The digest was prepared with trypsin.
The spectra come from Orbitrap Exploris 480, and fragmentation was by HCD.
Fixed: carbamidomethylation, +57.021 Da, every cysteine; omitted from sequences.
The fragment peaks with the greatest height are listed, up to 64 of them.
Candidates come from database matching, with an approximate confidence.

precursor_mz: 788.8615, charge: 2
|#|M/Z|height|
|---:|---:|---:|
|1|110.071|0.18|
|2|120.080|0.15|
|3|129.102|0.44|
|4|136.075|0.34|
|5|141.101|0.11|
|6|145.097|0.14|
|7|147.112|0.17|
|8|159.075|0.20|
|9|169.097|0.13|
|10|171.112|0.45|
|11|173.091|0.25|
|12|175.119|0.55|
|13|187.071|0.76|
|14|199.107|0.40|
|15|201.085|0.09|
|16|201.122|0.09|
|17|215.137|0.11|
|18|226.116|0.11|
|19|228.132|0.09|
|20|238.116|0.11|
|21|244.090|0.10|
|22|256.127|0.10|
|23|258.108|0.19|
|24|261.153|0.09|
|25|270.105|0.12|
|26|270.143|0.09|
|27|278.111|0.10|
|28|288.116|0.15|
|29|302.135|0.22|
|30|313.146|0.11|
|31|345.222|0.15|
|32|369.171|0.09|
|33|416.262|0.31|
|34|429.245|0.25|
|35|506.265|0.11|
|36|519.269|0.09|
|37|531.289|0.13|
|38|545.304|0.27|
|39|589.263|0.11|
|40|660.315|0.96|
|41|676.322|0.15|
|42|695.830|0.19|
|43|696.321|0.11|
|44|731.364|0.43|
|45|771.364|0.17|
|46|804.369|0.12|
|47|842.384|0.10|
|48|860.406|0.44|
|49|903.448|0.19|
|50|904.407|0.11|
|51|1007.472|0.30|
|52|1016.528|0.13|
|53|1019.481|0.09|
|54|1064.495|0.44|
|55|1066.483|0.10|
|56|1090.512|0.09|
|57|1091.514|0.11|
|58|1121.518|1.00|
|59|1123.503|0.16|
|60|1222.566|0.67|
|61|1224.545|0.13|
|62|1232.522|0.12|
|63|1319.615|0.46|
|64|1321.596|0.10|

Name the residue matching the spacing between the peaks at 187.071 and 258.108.
Between the peaks lies a gap of 71.037, matching alanine (A), for which the residue mass is 71.037.

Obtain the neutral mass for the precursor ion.
1575.708 Da. Working: subtract the proton mass 1.00728 from the m/z, then multiply by 2.

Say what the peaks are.
y11 1121.518; y13^2+ 660.315; b2 187.071; y12 1222.566; y1 175.119; y13 1319.615; int. AV 171.112; y10 1064.495; y8 860.406; y7 731.364; int. PT 199.107; y4 416.262; y9 1007.472; int. EA-CO 173.091; a2 159.075; y14^2+ 695.830; b3 258.108; imm F 120.080; y3 345.222; y5 531.289; int. AP 169.097; int. AP-CO 141.101; int. PTG-H2O 238.116; int. PTGGFE 589.263; int. PTG 256.127; int. EA 201.085; int. APT 270.143

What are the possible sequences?
GEAPTGGFEAEDAAVR
Reliability: 0.99